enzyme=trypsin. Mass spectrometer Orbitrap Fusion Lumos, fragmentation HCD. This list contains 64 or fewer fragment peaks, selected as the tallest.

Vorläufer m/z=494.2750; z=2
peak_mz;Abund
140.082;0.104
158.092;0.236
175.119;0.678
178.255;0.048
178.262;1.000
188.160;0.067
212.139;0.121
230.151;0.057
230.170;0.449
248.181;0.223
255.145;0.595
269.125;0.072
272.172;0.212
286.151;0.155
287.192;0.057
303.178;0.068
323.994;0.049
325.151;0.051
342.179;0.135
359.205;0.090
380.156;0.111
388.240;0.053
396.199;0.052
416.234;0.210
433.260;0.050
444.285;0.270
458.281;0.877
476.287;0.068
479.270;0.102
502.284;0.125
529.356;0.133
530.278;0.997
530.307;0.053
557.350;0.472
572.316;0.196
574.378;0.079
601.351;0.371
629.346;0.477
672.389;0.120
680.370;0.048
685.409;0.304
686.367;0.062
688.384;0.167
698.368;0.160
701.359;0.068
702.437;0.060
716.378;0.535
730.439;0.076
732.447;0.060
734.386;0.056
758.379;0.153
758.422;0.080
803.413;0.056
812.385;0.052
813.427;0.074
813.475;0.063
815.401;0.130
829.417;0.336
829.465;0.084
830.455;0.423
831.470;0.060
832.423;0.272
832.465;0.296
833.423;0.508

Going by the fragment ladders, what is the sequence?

Since the precursor at m/z 494.2750 has charge 2+, its neutral mass is 986.535 Da.

y series | from C-terminus | start H2O + H+ (19.018):
y1 175.119: +156.101 = R
y2 272.172: +97.053 = P
y3 359.205: +87.033 = S
y5 572.316: +213.111 = a gap (could be G + R, or N + V, in either order)
y6 701.359: +129.043 = E
How far from the last y ion to MH+? 286.18 = G with the terminal +229.16

b ladder as read from the N-terminus, with a proton (1.007) as the base:
b1 287.192: +286.185 = G with the terminal +229.16
b2 416.234: +129.042 = E
b3 530.278: +114.044 = N
b4 629.346: +99.068 = V
b5 716.378: +87.032 = S
b6 813.427: +97.049 = P
What is left from the last b ion to MH+ less water: 156.11 = R

The sequence assigned to this spectrum is (tmt)-GENVSPR, and its computed mass is 986.535 Da.

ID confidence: almost certain, 99%
Assigned peaks: y1 175.119 | y2 272.172 | y3 359.205 | y5 572.316 | y6 701.359 | b1 287.192 | b2 416.234 | b3 530.278 | b4 629.346 | b5 716.378 | b6 813.427 | y1-NH3 158.092 | y2-NH3 255.145 | y3-NH3 342.179 | b5-H2O 698.368 | a2 388.240 | a3 502.284 | a4 601.351 | a5 688.384 | intact tag 230.170